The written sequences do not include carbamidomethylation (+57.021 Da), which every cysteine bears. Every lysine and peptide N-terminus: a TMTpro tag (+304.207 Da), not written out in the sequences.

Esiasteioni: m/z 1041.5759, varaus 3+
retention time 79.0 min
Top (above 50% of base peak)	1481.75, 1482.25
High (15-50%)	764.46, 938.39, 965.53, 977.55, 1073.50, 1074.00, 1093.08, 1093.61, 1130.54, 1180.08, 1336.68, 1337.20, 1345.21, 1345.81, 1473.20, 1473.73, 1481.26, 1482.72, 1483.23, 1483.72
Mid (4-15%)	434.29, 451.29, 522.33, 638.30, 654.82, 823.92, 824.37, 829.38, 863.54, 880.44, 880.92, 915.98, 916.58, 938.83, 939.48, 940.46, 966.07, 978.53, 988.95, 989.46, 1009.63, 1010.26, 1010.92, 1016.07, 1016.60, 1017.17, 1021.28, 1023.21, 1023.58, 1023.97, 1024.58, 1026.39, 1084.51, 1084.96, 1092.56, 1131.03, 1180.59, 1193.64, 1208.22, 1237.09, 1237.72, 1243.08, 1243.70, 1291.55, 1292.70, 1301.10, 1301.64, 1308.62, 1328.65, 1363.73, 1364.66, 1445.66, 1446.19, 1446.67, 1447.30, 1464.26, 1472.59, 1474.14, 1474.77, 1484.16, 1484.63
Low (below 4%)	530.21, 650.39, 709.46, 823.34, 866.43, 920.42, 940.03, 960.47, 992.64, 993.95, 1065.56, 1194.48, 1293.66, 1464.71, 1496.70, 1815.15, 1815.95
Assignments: y1+ at 451.29, y2+ at 522.33, y3+ at 650.39, y4+ at 764.46, y5+ at 863.54, y6+ at 977.55, y7+ at 1092.56, y8+ at 1193.64, y9+ at 1292.70, y10+ at 1363.73, y14+ at 1815.15, y17++ at 1093.08, y22++ at 1345.21, b3+ at 638.30, b4+ at 709.46, b5+ at 823.34, b6+ at 938.39, b9+ at 1308.62, b9++ at 654.82, b12++ at 823.92, b13++ at 880.44, b14++ at 915.98, b15++ at 965.53, b16++ at 1016.07, b17++ at 1073.50, b18++ at 1130.54, b19++ at 1180.08, b20++ at 1237.09, b21++ at 1301.64, b6-H2O+ at 920.42, y6+ isotope at 978.53, y8+ isotope at 1194.48, y9+ isotope at 1293.66, y10+ isotope at 1364.66, y14+ isotope at 1815.95
Candidate sequences:
1) EGFANDLTRPQLIAVTDNVNQAK [high, 99%]
Chemical formula: C124[13C]14H226N34[15N]4O43
Precursor mass error: +1.3 ppm
Backbone bonds with an ion: 17 of 22
Source protein: Putative secreted protein (KY5_2415, A0A291Q7G2)
Organism: Streptomyces formicae
Precursor neutral mass: 3121.706 Da
Order taken from the database: G2-F3, L7-R9, P10-L12

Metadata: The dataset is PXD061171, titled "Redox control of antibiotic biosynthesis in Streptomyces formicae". In terms of species, the sample is from Streptomyces formicae. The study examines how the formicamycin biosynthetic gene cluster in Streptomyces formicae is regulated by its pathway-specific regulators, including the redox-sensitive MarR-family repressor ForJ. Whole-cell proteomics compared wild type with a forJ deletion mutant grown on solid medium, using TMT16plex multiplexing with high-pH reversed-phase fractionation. Conditions of this sample: material: whole-cell biomass; medium: SFM agar; time: 5 days growth. Proteins were cut into peptides with trypsin. MS instrument: Orbitrap Eclipse | fragmentation: CID. The fragment scans are low resolution (about ±0.5 m/z).